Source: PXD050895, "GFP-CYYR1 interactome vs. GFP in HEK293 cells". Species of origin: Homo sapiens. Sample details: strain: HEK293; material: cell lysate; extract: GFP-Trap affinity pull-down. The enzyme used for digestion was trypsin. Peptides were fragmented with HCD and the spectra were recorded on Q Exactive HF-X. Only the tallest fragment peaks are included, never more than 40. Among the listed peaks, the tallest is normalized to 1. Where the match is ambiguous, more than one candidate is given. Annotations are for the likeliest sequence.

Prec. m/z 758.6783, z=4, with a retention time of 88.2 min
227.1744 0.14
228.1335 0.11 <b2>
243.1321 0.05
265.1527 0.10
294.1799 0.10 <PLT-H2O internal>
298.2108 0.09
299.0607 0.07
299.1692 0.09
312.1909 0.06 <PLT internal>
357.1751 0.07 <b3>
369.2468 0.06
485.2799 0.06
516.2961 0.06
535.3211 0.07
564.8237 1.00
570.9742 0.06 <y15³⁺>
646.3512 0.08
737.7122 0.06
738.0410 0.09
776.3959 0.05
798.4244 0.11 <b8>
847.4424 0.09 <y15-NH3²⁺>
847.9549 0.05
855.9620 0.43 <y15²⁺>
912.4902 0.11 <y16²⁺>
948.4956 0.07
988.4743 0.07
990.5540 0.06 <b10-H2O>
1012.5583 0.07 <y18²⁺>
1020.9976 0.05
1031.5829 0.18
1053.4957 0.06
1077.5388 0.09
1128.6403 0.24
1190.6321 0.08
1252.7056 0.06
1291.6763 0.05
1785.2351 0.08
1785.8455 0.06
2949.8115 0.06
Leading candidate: VQELGLSAPLTVLPTITCGHTIEILREK, toss-up
Neutral mass: 3030.684 Da